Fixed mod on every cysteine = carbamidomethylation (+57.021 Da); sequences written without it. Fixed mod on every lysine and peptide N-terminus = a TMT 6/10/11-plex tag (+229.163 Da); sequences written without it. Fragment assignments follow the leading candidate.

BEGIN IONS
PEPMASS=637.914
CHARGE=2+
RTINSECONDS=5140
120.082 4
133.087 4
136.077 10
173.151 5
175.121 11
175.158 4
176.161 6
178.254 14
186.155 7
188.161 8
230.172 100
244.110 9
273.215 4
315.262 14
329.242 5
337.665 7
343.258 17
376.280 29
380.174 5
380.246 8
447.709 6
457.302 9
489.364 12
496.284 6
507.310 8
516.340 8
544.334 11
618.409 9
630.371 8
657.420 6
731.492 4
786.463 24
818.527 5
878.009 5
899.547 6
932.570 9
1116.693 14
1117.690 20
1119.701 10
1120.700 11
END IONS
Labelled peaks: intact tag at 230.17, y1 at 376.28, b5 at 786.46, b1 at 343.26, a1 at 315.26, y2 at 489.36, b3 at 544.33, y3 at 618.41, b2 at 457.30, y6 at 932.57, a3 at 516.34, b4 at 657.42, b6 at 899.55, y5 at 818.53, y4 at 731.49
Possible sequences:
#1 LNSIEIK	0.99
Modified residues: only the fixed ones | Formula: C52[13C]8H105N11[15N]2O16 | Calculated mass: 1273.8011 Da | Matched intensity: 57% | Protein match: Sigma54 specific transcriptional regulator, Fis family (Dhaf_1361, B8G299) | Organism: Desulfitobacterium hafniense | Order not shown by the fragments: none

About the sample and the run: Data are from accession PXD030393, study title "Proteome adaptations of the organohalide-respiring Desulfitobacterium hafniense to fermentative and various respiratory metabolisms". Sampled organism(s): Desulfitobacterium hafniense DCB-2. Recorded for this sample: strain: DCB-2; material: cells; extract: OFF-Gel peptide fraction; fraction: 07. Proteolytic enzyme: trypsin. Recorded with HCD fragmentation (instrument: Orbitrap Fusion Lumos).